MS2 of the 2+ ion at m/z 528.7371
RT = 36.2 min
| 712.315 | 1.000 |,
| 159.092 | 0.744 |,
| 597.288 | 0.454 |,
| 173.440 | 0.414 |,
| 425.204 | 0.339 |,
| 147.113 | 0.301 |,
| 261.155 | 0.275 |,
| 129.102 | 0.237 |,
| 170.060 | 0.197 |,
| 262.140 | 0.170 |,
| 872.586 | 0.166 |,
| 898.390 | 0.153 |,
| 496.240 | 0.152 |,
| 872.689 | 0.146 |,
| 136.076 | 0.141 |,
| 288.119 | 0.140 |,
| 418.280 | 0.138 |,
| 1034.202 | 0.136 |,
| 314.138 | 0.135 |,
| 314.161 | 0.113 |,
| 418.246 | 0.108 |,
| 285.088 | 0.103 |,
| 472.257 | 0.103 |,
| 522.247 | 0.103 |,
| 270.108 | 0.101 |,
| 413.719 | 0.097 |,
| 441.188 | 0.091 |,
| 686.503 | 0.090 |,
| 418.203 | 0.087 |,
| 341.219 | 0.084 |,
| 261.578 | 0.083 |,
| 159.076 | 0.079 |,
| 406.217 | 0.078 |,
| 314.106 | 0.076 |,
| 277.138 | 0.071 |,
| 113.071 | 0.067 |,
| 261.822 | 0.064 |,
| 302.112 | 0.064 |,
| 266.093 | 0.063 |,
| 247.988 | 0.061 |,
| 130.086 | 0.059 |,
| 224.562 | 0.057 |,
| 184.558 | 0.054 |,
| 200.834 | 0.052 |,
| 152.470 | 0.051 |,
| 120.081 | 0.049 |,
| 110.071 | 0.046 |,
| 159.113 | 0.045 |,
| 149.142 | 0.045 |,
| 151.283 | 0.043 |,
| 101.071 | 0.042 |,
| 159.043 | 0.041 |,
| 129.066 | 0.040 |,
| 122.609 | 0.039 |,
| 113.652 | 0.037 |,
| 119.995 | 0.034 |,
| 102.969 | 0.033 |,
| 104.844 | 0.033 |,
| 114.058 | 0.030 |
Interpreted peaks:
- 147.113: y1
- 262.140: y2
- 425.204: y3
- 496.240: y4
- 597.288: y5
- 712.315: y6
- 898.390: y7
- 159.076: b2
- 129.102: y1-18
- 130.086: y1-17
- 441.188: y7-17(2+)
- 270.108: internal-DTA-18
- 288.119: internal-DTA
- 302.112: internal-WD
- 136.076: Imm-Y
- 159.092: Imm-W
Call: GTWDTAYDK
How sure: 0.99
Elemental formula: C47H65N11O17 | Theoretical neutral mass: 1055.4560 Da | Explained intensity: 52% | Backbone bonds with an ion: 7 of 8 | Neutral mass: 1055.460 Da | Order not fixed by the main ion series: G1-T2

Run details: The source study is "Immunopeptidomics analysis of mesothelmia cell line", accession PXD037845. The biological material was derived from Homo sapiens. Keep in mind that nobody digested this sample with a protease before measuring it. Recorded on Orbitrap Fusion.